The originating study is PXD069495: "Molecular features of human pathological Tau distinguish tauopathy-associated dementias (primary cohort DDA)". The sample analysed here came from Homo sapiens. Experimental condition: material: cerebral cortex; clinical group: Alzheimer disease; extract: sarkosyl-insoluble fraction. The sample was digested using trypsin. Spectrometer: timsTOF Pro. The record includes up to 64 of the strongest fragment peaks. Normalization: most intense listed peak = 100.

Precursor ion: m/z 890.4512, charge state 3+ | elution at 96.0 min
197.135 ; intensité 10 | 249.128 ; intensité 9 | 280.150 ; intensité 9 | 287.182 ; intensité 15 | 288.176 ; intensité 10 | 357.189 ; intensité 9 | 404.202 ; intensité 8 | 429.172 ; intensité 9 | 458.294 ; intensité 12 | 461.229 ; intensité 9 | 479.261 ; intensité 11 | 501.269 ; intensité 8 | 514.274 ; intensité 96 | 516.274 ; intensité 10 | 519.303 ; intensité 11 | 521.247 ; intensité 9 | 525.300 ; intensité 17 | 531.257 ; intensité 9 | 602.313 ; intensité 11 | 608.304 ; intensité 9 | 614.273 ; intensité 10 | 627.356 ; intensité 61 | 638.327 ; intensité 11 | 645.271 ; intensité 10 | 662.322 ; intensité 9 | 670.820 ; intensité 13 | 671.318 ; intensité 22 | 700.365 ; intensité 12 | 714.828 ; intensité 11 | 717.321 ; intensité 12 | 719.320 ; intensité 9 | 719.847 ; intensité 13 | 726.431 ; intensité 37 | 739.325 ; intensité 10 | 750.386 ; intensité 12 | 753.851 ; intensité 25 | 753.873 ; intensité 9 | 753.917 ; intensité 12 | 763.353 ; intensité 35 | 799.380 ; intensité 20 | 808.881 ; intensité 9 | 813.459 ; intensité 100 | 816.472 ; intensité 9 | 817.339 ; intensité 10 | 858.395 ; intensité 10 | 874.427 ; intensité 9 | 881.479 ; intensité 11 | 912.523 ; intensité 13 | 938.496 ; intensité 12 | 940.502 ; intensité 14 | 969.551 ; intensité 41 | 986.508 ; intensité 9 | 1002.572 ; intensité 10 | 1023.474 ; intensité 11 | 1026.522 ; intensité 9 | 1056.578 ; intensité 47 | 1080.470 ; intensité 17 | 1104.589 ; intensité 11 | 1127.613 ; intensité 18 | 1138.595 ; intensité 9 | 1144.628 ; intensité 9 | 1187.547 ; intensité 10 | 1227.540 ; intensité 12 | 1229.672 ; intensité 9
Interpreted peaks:
514.274,y4
627.356,y5 +L
726.431,y6 +V
813.459,y7 +S
912.523,y8 +V
969.551,y9 +G
1056.578,y10 +S
1127.613,y11 +A
717.321,b7
1080.470,b10 +SEF
1227.540,b11 +F
249.128,y4-NH3 2+
Proposed peptide: ASGVC[Propionamide]IDSEFFLTTASGVSVLPQNR
Confidence: highly likely, 90%
PTMs: propionamide on C5 | Error: +5.7 ppm | Matched intensity: 44% | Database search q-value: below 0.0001 | Protein: Secernin-1 (SCRN1, Q12765) | Order not fixed by the main ion series: A1-D7, S8-F10, L12-T14, P22-R25